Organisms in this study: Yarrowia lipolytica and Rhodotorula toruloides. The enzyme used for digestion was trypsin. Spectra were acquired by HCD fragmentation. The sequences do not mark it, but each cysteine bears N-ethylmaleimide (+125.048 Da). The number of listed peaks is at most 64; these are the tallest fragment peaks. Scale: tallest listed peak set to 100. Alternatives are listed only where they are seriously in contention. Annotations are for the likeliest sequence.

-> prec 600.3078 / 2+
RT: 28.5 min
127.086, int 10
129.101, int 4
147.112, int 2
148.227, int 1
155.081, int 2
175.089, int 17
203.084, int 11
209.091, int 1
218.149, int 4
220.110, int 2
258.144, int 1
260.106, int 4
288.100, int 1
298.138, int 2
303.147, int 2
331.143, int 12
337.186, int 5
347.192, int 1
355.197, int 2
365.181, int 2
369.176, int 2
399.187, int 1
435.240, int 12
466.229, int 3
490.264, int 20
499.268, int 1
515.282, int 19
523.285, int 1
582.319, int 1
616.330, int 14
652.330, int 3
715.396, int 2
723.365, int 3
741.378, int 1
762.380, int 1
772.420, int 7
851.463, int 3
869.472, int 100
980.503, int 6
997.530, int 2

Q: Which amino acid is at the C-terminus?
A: Lysine, written K.

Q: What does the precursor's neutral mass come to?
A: 1198.601 Da, the result of (m/z minus 1.00728) times 2.

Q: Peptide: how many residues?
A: It contains 12 residues.

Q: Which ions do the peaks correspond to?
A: 147.11 is y1 +K, 218.15 is y2 +A, 347.19 is y3 +E, 515.28 is y5 +PA, 616.33 is y6 +T, 715.40 is y7 +V, 772.42 is y8 +G, 869.47 is y9 +P, 435.24 is y9++, 997.53 is y10 +Q, 499.27 is y10++, 203.08 is b2 +AM, 331.14 is b3 +Q, 129.10 is y1-H2O, 851.46 is y9-H2O, 980.50 is y10-NH3, 490.26 is y10-H2O++, 175.09 is a2, 303.15 is a3, 127.09 is PG-CO internal, 155.08 is PG internal, 258.14 is GVT internal, 260.11 is MQ internal, 298.14 is PAE internal, 355.20 is PGVT internal, 369.18 is PAEA internal, 399.19 is TPAE internal, 523.29 is PGVTPA internal

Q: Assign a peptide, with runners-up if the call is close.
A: AMQPGVTPAEAK
Match probability: 99%
Runners-up: none

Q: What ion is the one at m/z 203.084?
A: m/z 203.084 is due to b2, that is, the first 2 residues (AM), charge 1+.

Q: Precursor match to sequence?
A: m/z (calc) = 600.3081; error = -0.5 ppm.

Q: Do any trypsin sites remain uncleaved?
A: No, none.

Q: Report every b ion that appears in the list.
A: b2 and b3.